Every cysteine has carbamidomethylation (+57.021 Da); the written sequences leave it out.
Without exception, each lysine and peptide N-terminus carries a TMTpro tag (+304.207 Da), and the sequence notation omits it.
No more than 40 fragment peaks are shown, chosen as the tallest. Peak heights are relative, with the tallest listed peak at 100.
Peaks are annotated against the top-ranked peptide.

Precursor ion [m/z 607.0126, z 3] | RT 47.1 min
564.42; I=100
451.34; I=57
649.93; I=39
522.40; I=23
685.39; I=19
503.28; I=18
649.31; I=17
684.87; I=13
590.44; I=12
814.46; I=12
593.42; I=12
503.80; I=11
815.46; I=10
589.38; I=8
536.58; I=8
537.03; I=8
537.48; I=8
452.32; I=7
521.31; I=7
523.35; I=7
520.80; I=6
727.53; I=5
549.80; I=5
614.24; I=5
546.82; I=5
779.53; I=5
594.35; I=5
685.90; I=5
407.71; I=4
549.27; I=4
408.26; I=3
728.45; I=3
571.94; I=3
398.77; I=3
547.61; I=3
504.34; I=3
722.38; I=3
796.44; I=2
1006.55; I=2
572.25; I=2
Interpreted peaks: 451.34 (y1 +K), 522.40 (y2 +A), 593.42 (y3 +A), 722.38 (y4 +E), 779.53 (y5 +G), 503.28 (y7(2+) +PE), 546.82 (y8(2+) +S), 727.53 (b4), 814.46 (b5 +S), 407.71 (b5(2+)), 520.80 (b7(2+) +PE), 549.27 (b8(2+) +G), 649.31 (b10(2+) +EA), 684.87 (b11(2+) +A), 796.44 (b5-H2O), 452.32 (y1 isotope), 594.35 (y3 isotope)
Candidate: HVSVSPEGEAAK, almost certain
Chemical formula: C67[13C]14H133N17[15N]4O25
Theoretical neutral mass: 1818.0133 Da
Share of listed intensity explained: 42%
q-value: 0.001
Organism: Streptomyces formicae
Precursor neutral mass: 1818.016 Da
Order taken from the database: H1-V4, P6-E7

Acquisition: The sample material stems from Streptomyces formicae. The proteins underwent trypsin digestion. Fragmentation was carried out by CID, with Orbitrap Eclipse as the instrument. Low-resolution MS/MS; allow 0.5 m/z on fragment masses.